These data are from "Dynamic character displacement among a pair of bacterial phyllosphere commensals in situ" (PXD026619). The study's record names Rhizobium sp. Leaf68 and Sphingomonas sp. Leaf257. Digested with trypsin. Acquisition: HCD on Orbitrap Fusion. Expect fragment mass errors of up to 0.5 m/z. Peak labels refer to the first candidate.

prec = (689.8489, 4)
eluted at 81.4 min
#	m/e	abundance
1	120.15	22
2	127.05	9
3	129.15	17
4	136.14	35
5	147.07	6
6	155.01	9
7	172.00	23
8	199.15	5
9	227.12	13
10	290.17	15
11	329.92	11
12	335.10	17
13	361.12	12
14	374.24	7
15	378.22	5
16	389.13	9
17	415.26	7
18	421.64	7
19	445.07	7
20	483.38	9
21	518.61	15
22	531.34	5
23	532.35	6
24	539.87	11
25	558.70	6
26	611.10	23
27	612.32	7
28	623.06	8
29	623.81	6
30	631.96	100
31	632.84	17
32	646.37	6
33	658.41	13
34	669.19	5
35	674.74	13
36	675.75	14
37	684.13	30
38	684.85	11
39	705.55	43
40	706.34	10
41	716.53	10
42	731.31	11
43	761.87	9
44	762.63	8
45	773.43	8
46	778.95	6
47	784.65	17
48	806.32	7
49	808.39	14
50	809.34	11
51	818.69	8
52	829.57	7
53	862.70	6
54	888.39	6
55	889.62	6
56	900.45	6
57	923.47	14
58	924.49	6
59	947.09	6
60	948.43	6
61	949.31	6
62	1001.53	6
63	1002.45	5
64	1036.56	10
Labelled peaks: y1 +K at 147.07, y4 +RID at 531.34, y5 +D at 646.37, y7 +NY at 923.47, y8 +I at 1036.56, y11++ +FPE at 705.55, y12++ +I at 761.87, y13++ +I at 818.69, y15++ +EQ at 947.09, y18+++ +GIK at 731.31, y19+++ +C(cam) at 784.65, y20+++ +A at 808.39, b2 +GN at 172.00, b3 +Y at 335.10, b6 +AC(cam)G at 623.06, y1-H2O at 129.15, b2-NH3 at 155.01, b4-NH3 at 389.13, y15+++ or y10++ at 631.96, b12++ or y16+++ at 674.74, imm. F at 120.15, imm. Y at 136.14, y7 M+1 at 924.49
What it could be: {"GNYAC(cam)GIKEQIIFPEINYDRIDK": 0.99}
Error: +0.9 ppm | Intensity explained: 52% | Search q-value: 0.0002 | Measured neutral mass: 2755.366 Da